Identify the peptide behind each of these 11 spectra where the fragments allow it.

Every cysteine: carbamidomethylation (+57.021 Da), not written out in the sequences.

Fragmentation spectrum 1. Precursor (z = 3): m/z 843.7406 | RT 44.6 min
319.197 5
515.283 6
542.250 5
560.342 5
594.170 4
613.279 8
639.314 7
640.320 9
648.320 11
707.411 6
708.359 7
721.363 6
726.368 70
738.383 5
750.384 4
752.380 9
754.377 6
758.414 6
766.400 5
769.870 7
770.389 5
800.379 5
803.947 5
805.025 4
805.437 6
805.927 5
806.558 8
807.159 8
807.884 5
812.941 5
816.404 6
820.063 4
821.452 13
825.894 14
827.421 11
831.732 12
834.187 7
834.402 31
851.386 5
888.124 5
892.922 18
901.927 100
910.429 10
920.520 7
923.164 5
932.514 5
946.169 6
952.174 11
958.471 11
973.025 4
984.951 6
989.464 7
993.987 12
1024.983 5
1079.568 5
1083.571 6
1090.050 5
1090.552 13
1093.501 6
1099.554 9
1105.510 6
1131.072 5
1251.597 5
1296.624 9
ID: SDEPIALTYDETGTDVNFGALTAK at M+1 (confidence 90%)
Explained intensity: 49%
Protein's organism: Staphylococcus aureus
Order taken from the database: S1-I5, E11-D15, G19-L21, T22-K24
Annotated peaks:
319.197 5 y3
515.283 6 n/a
542.250 5 b5
560.342 5 y6
594.170 4 n/a
613.279 8 b6
639.314 7 n/a
640.320 9 n/a
648.320 11 n/a
707.411 6 y7
708.359 7 b7-H2O
721.363 6 n/a
726.368 70 b7
738.383 5 n/a
750.384 4 n/a
752.380 9 n/a
754.377 6 n/a
758.414 6 n/a
766.400 5 n/a
769.870 7 y15++
770.389 5 n/a
800.379 5 n/a
803.947 5 n/a
805.025 4 n/a
805.437 6 n/a
805.927 5 n/a
806.558 8 n/a
807.159 8 n/a
807.884 5 n/a
812.941 5 n/a
816.404 6 n/a
820.063 4 n/a
821.452 13 y8
825.894 14 n/a
827.421 11 b8
831.732 12 n/a
834.187 7 n/a
834.402 31 n/a
851.386 5 n/a
888.124 5 n/a
892.922 18 y17-H2O++
901.927 100 y17++
910.429 10 n/a
920.520 7 y9
923.164 5 n/a
932.514 5 n/a
946.169 6 n/a
952.174 11 n/a
958.471 11 y18++
973.025 4 n/a
984.951 6 n/a
989.464 7 n/a
993.987 12 y19++
1024.983 5 n/a
1079.568 5 n/a
1083.571 6 n/a
1090.050 5 y21-H2O++
1090.552 13 y21-NH3++
1093.501 6 n/a
1099.554 9 n/a
1105.510 6 b10
1131.072 5 n/a
1251.597 5 n/a
1296.624 9 n/a

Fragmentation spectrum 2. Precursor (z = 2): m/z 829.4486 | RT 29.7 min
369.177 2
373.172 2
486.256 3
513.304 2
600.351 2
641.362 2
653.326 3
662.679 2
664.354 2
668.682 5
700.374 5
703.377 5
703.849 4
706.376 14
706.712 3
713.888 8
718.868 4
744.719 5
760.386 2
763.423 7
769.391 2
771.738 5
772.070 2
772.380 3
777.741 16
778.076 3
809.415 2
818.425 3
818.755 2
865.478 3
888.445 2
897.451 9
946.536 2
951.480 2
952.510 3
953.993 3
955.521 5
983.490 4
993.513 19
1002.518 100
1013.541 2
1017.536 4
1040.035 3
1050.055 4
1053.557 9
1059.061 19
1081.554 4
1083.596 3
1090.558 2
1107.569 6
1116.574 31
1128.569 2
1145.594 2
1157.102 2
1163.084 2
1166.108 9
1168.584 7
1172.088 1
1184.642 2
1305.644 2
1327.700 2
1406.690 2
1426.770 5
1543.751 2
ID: AAISAVQGEKPQFVVN (confidence 90%)
Explained intensity: 12%
Protein's organism: Staphylococcus aureus
Cleavage: one end was not made by the enzyme
Order taken from the database: A1-V6, G8-K10, P11-F13
Annotated peaks:
369.177 2 n/a
373.172 2 n/a
486.256 3 n/a
513.304 2 b6
600.351 2 n/a
641.362 2 b7
653.326 3 n/a
662.679 2 n/a
664.354 2 b13++
668.682 5 n/a
700.374 5 n/a
703.377 5 y6
703.849 4 n/a
706.376 14 n/a
706.712 3 n/a
713.888 8 b14++
718.868 4 n/a
744.719 5 n/a
760.386 2 n/a
763.423 7 b15++
769.391 2 n/a
771.738 5 n/a
772.070 2 n/a
772.380 3 n/a
777.741 16 n/a
778.076 3 n/a
809.415 2 b9-H2O
818.425 3 n/a
818.755 2 n/a
865.478 3 n/a
888.445 2 n/a
897.451 9 n/a
946.536 2 n/a
951.480 2 n/a
952.510 3 n/a
953.993 3 n/a
955.521 5 b10
983.490 4 n/a
993.513 19 n/a
1002.518 100 n/a
1013.541 2 n/a
1017.536 4 y9
1040.035 3 n/a
1050.055 4 n/a
1053.557 9 n/a
1059.061 19 n/a
1081.554 4 n/a
1083.596 3 n/a
1090.558 2 n/a
1107.569 6 n/a
1116.574 31 n/a
1128.569 2 y10-NH3
1145.594 2 y10
1157.102 2 n/a
1163.084 2 n/a
1166.108 9 n/a
1168.584 7 n/a
1172.088 1 n/a
1184.642 2 n/a
1305.644 2 n/a
1327.700 2 b13
1406.690 2 n/a
1426.770 5 b14
1543.751 2 n/a

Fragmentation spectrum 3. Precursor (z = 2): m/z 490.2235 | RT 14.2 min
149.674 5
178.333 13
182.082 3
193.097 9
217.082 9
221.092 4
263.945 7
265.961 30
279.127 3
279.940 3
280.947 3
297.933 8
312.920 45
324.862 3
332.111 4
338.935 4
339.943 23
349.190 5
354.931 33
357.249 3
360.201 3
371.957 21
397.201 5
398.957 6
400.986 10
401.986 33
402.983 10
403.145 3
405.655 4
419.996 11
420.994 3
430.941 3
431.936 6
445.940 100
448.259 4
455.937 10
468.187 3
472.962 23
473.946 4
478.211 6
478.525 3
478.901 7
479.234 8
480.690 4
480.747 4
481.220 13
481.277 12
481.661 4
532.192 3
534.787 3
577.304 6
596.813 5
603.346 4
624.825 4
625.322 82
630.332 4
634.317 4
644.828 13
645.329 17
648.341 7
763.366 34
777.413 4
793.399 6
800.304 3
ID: TDDAEVMAK (confidence 80%)
Annotated peaks:
149.674 5 n/a
178.333 13 n/a
182.082 3 n/a
193.097 9 n/a
217.082 9 b2
221.092 4 n/a
263.945 7 n/a
265.961 30 n/a
279.127 3 n/a
279.940 3 n/a
280.947 3 n/a
297.933 8 n/a
312.920 45 n/a
324.862 3 n/a
332.111 4 b3
338.935 4 n/a
339.943 23 n/a
349.190 5 y3
354.931 33 n/a
357.249 3 n/a
360.201 3 n/a
371.957 21 n/a
397.201 5 n/a
398.957 6 n/a
400.986 10 n/a
401.986 33 n/a
402.983 10 n/a
403.145 3 b4
405.655 4 n/a
419.996 11 n/a
420.994 3 n/a
430.941 3 n/a
431.936 6 n/a
445.940 100 n/a
448.259 4 y4
455.937 10 n/a
468.187 3 n/a
472.962 23 n/a
473.946 4 n/a
478.211 6 n/a
478.525 3 n/a
478.901 7 n/a
479.234 8 n/a
480.690 4 n/a
480.747 4 n/a
481.220 13 parent-H2O++
481.277 12 n/a
481.661 4 n/a
532.192 3 b5
534.787 3 n/a
577.304 6 y5
596.813 5 n/a
603.346 4 n/a
624.825 4 n/a
625.322 82 n/a
630.332 4 y6-H2O
634.317 4 n/a
644.828 13 n/a
645.329 17 n/a
648.341 7 y6
763.366 34 y7
777.413 4 n/a
793.399 6 n/a
800.304 3 n/a

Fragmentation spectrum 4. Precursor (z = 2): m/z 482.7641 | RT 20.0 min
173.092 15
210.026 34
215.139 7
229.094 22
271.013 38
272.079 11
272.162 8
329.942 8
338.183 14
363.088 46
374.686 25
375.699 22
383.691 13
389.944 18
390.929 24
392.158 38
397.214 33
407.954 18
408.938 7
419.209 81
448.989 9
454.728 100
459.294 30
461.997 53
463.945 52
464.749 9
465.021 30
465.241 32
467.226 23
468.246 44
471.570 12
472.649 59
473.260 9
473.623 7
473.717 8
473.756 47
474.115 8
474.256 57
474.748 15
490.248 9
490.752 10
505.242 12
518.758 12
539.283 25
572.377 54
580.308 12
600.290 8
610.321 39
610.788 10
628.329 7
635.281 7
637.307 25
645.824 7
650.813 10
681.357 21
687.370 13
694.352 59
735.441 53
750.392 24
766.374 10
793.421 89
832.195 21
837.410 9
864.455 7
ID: unknown

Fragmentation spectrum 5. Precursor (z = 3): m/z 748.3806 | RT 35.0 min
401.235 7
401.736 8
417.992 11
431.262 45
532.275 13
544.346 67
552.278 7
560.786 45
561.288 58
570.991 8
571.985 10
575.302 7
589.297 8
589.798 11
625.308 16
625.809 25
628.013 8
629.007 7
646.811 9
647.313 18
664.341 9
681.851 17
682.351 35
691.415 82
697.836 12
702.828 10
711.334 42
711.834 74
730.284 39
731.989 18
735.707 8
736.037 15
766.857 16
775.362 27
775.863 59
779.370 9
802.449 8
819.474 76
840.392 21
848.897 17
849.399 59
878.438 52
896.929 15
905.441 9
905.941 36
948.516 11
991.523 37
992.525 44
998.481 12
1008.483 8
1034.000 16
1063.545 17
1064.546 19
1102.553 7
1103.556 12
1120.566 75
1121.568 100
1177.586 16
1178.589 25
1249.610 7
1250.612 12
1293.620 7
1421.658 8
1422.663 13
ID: EFSAMITDILPNFQFIGNGK at M+1 (confidence 30%); HREGDHREHHRPGPQAVAR at M+1 (confidence 15%)
More than one sequence is compatible with the scan.
Annotated peaks, assuming the first:
401.235 7 n/a
401.736 8 n/a
417.992 11 n/a
431.262 45 n/a
532.275 13 n/a
544.346 67 n/a
552.278 7 n/a
560.786 45 n/a
561.288 58 y10++
570.991 8 n/a
571.985 10 n/a
575.302 7 n/a
589.297 8 n/a
589.798 11 n/a
625.308 16 n/a
625.809 25 n/a
628.013 8 n/a
629.007 7 n/a
646.811 9 n/a
647.313 18 n/a
664.341 9 n/a
681.851 17 n/a
682.351 35 n/a
691.415 82 n/a
697.836 12 n/a
702.828 10 n/a
711.334 42 n/a
711.834 74 n/a
730.284 39 n/a
731.989 18 n/a
735.707 8 n/a
736.037 15 n/a
766.857 16 n/a
775.362 27 n/a
775.863 59 n/a
779.370 9 n/a
802.449 8 n/a
819.474 76 n/a
840.392 21 n/a
848.897 17 n/a
849.399 59 n/a
878.438 52 n/a
896.929 15 n/a
905.441 9 n/a
905.941 36 n/a
948.516 11 n/a
991.523 37 n/a
992.525 44 n/a
998.481 12 n/a
1008.483 8 b9
1034.000 16 n/a
1063.545 17 n/a
1064.546 19 n/a
1102.553 7 n/a
1103.556 12 b10-H2O
1120.566 75 n/a
1121.568 100 b10
1177.586 16 n/a
1178.589 25 n/a
1249.610 7 n/a
1250.612 12 n/a
1293.620 7 n/a
1421.658 8 n/a
1422.663 13 n/a

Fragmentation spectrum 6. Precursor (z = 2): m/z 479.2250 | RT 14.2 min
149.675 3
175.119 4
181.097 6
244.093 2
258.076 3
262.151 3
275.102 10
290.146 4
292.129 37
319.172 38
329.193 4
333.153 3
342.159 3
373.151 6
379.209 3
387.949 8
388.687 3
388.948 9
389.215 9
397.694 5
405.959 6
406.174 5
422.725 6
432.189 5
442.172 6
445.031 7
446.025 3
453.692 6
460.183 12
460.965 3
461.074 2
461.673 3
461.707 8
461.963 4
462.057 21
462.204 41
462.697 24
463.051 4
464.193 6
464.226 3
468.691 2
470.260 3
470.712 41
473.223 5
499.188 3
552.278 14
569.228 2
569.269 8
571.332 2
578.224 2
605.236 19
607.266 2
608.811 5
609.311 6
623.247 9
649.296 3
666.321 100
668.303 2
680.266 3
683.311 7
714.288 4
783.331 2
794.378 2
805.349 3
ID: YQNYVDR (confidence 99%)
Explained intensity: 41%
Protein's organism: Staphylococcus aureus
Cleavage: one end was not made by the enzyme
Order taken from the database: none
Annotated peaks:
149.675 3 n/a
175.119 4 y1
181.097 6 n/a
244.093 2 n/a
258.076 3 n/a
262.151 3 n/a
275.102 10 b2-NH3
290.146 4 y2
292.129 37 b2
319.172 38 n/a
329.193 4 n/a
333.153 3 n/a
342.159 3 n/a
373.151 6 n/a
379.209 3 n/a
387.949 8 n/a
388.687 3 y6-H2O++
388.948 9 n/a
389.215 9 y3
397.694 5 y6++
405.959 6 n/a
406.174 5 b3
422.725 6 n/a
432.189 5 n/a
442.172 6 n/a
445.031 7 n/a
446.025 3 n/a
453.692 6 n/a
460.183 12 n/a
460.965 3 n/a
461.074 2 n/a
461.673 3 n/a
461.707 8 n/a
461.963 4 n/a
462.057 21 n/a
462.204 41 n/a
462.697 24 n/a
463.051 4 n/a
464.193 6 n/a
464.226 3 n/a
468.691 2 n/a
470.260 3 n/a
470.712 41 parent-NH3++
473.223 5 n/a
499.188 3 n/a
552.278 14 y4
569.228 2 n/a
569.269 8 n/a
571.332 2 n/a
578.224 2 n/a
605.236 19 n/a
607.266 2 n/a
608.811 5 n/a
609.311 6 n/a
623.247 9 n/a
649.296 3 y5-NH3
666.321 100 y5
668.303 2 b5
680.266 3 n/a
683.311 7 n/a
714.288 4 n/a
783.331 2 b6
794.378 2 y6
805.349 3 n/a

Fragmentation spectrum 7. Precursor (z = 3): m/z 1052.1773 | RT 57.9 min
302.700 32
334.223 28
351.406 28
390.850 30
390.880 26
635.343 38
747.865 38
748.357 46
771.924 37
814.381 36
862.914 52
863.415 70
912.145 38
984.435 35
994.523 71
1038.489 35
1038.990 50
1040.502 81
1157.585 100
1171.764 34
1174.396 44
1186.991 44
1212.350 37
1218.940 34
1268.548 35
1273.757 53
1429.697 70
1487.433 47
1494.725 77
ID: TSYQTMQEADLLIMVGTNYPYVDYLPK at M+1 (confidence 60%)
Annotated peaks:
302.700 32 n/a
334.223 28 n/a
351.406 28 n/a
390.850 30 n/a
390.880 26 n/a
635.343 38 y5
747.865 38 n/a
748.357 46 n/a
771.924 37 n/a
814.381 36 n/a
862.914 52 n/a
863.415 70 n/a
912.145 38 n/a
984.435 35 n/a
994.523 71 y8
1038.489 35 n/a
1038.990 50 n/a
1040.502 81 n/a
1157.585 100 y9
1171.764 34 n/a
1174.396 44 n/a
1186.991 44 n/a
1212.350 37 n/a
1218.940 34 n/a
1268.548 35 b11
1273.757 53 n/a
1429.697 70 y12
1487.433 47 n/a
1494.725 77 b13

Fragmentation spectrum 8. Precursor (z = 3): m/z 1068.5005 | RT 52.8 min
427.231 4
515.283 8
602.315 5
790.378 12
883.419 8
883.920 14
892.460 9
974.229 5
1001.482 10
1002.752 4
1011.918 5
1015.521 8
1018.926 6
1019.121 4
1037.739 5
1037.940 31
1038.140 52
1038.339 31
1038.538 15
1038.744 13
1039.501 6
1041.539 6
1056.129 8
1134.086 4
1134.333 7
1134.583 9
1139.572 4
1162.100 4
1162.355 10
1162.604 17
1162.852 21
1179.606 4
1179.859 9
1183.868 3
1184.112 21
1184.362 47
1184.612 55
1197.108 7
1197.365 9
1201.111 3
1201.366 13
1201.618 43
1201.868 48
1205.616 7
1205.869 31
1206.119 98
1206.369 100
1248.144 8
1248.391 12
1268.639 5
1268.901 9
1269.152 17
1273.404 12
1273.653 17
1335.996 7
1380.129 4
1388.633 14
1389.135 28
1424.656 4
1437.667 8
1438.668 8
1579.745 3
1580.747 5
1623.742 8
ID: NQLAPGTEGGFTTYWPTNEVM[Oxidation]PIFDAAMK at M+1 (confidence 55%)
Annotated peaks:
427.231 4 b4
515.283 8 n/a
602.315 5 n/a
790.378 12 y14++
883.419 8 y15++
883.920 14 y15++ M+1
892.460 9 y8
974.229 5 n/a
1001.482 10 n/a
1002.752 4 n/a
1011.918 5 n/a
1015.521 8 n/a
1018.926 6 n/a
1019.121 4 n/a
1037.739 5 n/a
1037.940 31 n/a
1038.140 52 n/a
1038.339 31 n/a
1038.538 15 n/a
1038.744 13 n/a
1039.501 6 y9
1041.539 6 n/a
1056.129 8 n/a
1134.086 4 n/a
1134.333 7 n/a
1134.583 9 n/a
1139.572 4 n/a
1162.100 4 n/a
1162.355 10 n/a
1162.604 17 n/a
1162.852 21 n/a
1179.606 4 n/a
1179.859 9 n/a
1183.868 3 n/a
1184.112 21 n/a
1184.362 47 n/a
1184.612 55 n/a
1197.108 7 n/a
1197.365 9 n/a
1201.111 3 n/a
1201.366 13 n/a
1201.618 43 n/a
1201.868 48 n/a
1205.616 7 n/a
1205.869 31 n/a
1206.119 98 n/a
1206.369 100 n/a
1248.144 8 n/a
1248.391 12 n/a
1268.639 5 n/a
1268.901 9 n/a
1269.152 17 n/a
1273.404 12 n/a
1273.653 17 n/a
1335.996 7 n/a
1380.129 4 y25-NH3++
1388.633 14 y25++
1389.135 28 y25++ M+1
1424.656 4 n/a
1437.667 8 b14
1438.668 8 b14 M+1
1579.745 3 y14
1580.747 5 y14 M+1
1623.742 8 b15

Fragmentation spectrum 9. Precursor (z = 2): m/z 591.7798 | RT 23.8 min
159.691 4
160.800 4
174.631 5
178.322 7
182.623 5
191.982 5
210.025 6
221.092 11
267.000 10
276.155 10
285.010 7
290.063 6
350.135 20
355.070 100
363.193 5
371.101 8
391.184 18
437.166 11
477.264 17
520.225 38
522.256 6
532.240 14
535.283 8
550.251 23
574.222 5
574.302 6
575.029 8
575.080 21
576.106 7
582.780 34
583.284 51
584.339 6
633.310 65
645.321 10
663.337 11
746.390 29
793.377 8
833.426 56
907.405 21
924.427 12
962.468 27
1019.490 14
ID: YGESLIEDEK (confidence 99%)
Explained intensity: 57%
Protein's organism: Staphylococcus aureus
Cleavage: one end was not made by the enzyme
Order taken from the database: E9-K10
Annotated peaks:
159.691 4 n/a
160.800 4 n/a
174.631 5 n/a
178.322 7 n/a
182.623 5 n/a
191.982 5 n/a
210.025 6 n/a
221.092 11 b2
267.000 10 n/a
276.155 10 y2
285.010 7 n/a
290.063 6 n/a
350.135 20 b3
355.070 100 n/a
363.193 5 n/a
371.101 8 n/a
391.184 18 y3
437.166 11 b4
477.264 17 n/a
520.225 38 y4
522.256 6 a5
532.240 14 b5-H2O
535.283 8 n/a
550.251 23 b5
574.222 5 n/a
574.302 6 n/a
575.029 8 n/a
575.080 21 n/a
576.106 7 n/a
582.780 34 parent-H2O++
583.284 51 n/a
584.339 6 n/a
633.310 65 y5
645.321 10 b6-H2O
663.337 11 b6
746.390 29 y6
793.377 8 n/a
833.426 56 y7
907.405 21 b8
924.427 12 n/a
962.468 27 y8
1019.490 14 y9

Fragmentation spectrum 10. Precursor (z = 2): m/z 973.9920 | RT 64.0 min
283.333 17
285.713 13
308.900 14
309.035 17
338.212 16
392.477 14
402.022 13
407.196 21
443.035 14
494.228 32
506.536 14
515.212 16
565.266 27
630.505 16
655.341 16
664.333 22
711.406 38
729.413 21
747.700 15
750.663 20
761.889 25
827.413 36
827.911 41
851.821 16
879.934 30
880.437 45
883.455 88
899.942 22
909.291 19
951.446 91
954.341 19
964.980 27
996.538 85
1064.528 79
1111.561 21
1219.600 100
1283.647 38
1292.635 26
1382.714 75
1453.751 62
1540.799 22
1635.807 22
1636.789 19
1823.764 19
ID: QAIDAGVDIIDTAVASMSGL (confidence 90%)
Explained intensity: 52%
Protein's organism: Staphylococcus aureus
Cleavage: one end was not made by the enzyme
Order taken from the database: Q1-V7, D8-I9, T12-A13, M17-L20
Annotated peaks:
283.333 17 n/a
285.713 13 n/a
308.900 14 n/a
309.035 17 n/a
338.212 16 n/a
392.477 14 n/a
402.022 13 n/a
407.196 21 y4
443.035 14 n/a
494.228 32 y5
506.536 14 n/a
515.212 16 n/a
565.266 27 y6
630.505 16 n/a
655.341 16 b7
664.333 22 y7
711.406 38 n/a
729.413 21 n/a
747.700 15 n/a
750.663 20 n/a
761.889 25 n/a
827.413 36 n/a
827.911 41 n/a
851.821 16 n/a
879.934 30 n/a
880.437 45 n/a
883.455 88 b9
899.942 22 n/a
909.291 19 n/a
951.446 91 y10
954.341 19 n/a
964.980 27 parent-H2O++
996.538 85 b10
1064.528 79 y11
1111.561 21 b11
1219.600 100 n/a
1283.647 38 b13
1292.635 26 y13
1382.714 75 b14
1453.751 62 b15
1540.799 22 b16
1635.807 22 n/a
1636.789 19 n/a
1823.764 19 n/a

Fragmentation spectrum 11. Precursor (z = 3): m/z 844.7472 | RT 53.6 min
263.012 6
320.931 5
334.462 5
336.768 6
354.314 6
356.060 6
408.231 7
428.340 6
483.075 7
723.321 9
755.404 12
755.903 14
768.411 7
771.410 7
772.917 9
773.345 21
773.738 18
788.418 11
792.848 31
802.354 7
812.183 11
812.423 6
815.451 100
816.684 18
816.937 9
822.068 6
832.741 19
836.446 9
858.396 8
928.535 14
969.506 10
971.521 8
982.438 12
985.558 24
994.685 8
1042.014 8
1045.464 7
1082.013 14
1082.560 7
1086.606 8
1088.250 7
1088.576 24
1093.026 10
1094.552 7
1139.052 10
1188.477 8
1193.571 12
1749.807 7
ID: SLETFTM[Oxidation]AFAEEATGIPESELIK at M+2 (confidence 60%)
Annotated peaks:
263.012 6 n/a
320.931 5 n/a
334.462 5 n/a
336.768 6 n/a
354.314 6 n/a
356.060 6 n/a
408.231 7 y7++
428.340 6 n/a
483.075 7 n/a
723.321 9 n/a
755.404 12 n/a
755.903 14 n/a
768.411 7 n/a
771.410 7 n/a
772.917 9 n/a
773.345 21 n/a
773.738 18 n/a
788.418 11 n/a
792.848 31 n/a
802.354 7 n/a
812.183 11 n/a
812.423 6 n/a
815.451 100 y7
816.684 18 n/a
816.937 9 n/a
822.068 6 n/a
832.741 19 n/a
836.446 9 n/a
858.396 8 n/a
928.535 14 y8
969.506 10 n/a
971.521 8 n/a
982.438 12 n/a
985.558 24 y9
994.685 8 n/a
1042.014 8 n/a
1045.464 7 n/a
1082.013 14 n/a
1082.560 7 n/a
1086.606 8 y10
1088.250 7 n/a
1088.576 24 n/a
1093.026 10 n/a
1094.552 7 n/a
1139.052 10 n/a
1188.477 8 n/a
1193.571 12 n/a
1749.807 7 n/a

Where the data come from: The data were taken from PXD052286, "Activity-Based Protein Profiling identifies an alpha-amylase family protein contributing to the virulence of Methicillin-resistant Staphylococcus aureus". organism=Staphylococcus aureus. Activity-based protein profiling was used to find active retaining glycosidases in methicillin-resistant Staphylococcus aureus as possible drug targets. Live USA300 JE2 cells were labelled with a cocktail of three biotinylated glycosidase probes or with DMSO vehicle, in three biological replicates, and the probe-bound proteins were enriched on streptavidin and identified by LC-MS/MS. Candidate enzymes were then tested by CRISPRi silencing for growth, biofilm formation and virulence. Experimental condition: strain: USA300 JE2; material: cells; medium: tryptic soy agar with 100 mM MgCl2; time: 24 h growth; extract: streptavidin enrichment of probe-labelled proteins. Proteolysis was carried out with trypsin. MS/MS on LTQ Orbitrap, fragmentation by CID.